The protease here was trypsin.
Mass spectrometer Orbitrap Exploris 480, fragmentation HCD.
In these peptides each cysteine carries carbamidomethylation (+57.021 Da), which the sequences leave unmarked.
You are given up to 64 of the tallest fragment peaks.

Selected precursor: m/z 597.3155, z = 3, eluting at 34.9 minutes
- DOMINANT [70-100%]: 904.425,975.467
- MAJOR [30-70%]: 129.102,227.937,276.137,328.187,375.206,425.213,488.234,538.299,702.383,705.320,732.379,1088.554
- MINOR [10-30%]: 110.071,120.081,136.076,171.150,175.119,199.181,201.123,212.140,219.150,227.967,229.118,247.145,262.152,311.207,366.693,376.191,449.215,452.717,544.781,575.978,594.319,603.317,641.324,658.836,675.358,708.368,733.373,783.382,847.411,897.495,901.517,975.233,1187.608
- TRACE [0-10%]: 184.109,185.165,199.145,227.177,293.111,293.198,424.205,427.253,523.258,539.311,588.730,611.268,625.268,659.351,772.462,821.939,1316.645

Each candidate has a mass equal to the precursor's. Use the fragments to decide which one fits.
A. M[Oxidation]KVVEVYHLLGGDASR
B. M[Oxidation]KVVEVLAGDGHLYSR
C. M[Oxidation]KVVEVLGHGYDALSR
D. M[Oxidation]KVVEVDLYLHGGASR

B fits best. Matching the b and y ions to the spectrum gives 14 for A, 25 for B, 16 for C and 14 for D.

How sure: confident
Ions assigned: y9 975.47; y8 904.43; y10 1088.55; y6 732.38; b3 375.21; y9²⁺ 488.23; y4 538.30; b6 702.38; internal VVE 328.19; b2 276.14; y3 425.21; internal VE 229.12; b2-CH4SO 212.14; y10²⁺ 544.78; b5 603.32; imm(H) 110.07; y13²⁺ 708.37; y7 847.41; y8²⁺ 452.72; imm(Y) 136.08; y11²⁺ 594.32; parent-CH4SO³⁺ 575.98; y12²⁺ 658.84; y6²⁺ 366.69; y5 675.36; y1 175.12; b3-CH4SO 311.21; y2 262.15; internal VV-CO 171.15; internal VE-CO 201.12; y11 1187.61; internal VVEV 427.25; y12 1316.65; y7²⁺ 424.21; internal VV 199.15; y15²⁺ 821.94